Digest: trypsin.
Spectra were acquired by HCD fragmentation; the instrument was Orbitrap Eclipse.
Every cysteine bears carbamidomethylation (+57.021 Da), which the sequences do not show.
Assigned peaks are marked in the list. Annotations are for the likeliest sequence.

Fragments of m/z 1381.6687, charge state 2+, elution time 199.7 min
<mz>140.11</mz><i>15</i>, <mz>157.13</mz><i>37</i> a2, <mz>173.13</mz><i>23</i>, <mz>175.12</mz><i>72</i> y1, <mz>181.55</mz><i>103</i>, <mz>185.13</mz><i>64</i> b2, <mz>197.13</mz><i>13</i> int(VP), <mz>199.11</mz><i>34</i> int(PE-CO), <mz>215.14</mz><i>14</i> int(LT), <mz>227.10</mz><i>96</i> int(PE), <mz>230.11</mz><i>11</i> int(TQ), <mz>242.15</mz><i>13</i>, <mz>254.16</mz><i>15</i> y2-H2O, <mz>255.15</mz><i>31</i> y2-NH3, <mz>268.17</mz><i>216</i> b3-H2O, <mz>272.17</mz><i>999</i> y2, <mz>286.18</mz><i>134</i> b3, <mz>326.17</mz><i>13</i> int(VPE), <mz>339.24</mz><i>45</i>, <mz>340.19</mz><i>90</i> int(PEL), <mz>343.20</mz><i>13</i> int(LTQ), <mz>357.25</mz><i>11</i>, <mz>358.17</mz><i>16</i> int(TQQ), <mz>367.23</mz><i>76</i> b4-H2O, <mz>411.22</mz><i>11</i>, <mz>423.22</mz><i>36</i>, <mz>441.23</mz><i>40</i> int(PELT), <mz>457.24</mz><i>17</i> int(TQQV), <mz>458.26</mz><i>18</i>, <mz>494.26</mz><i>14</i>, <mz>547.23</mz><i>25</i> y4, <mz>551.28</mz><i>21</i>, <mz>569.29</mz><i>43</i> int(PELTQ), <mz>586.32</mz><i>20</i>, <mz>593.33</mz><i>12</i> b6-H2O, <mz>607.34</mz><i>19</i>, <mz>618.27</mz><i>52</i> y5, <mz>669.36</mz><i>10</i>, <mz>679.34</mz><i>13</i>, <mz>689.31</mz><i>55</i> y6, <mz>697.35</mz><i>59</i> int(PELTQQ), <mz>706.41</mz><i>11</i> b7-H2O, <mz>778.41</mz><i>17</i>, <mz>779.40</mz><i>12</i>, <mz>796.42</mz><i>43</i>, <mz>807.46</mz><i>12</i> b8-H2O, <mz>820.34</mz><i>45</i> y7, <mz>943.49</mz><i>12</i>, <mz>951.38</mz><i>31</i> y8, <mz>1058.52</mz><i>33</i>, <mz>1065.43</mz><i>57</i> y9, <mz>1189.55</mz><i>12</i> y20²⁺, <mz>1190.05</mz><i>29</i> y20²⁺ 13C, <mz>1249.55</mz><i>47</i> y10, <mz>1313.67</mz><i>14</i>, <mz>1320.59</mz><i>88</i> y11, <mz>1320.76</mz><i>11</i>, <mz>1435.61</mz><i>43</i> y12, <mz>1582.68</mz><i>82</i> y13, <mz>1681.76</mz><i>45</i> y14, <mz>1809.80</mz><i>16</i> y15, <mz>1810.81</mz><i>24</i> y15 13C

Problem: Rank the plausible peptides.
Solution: ALTVPELTQQVFDAK(+56.03)NMMAACDPR
How sure: good, 90%
Lower-ranked matches: n/a

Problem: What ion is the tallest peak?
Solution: Peak m/z 272.17 -> y2: the last 2 residues (PR), charge 1+.

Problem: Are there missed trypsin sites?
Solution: Zero.

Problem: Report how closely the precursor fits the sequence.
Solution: That is an error of -0.3 ppm, since the calculated m/z is 1381.6691.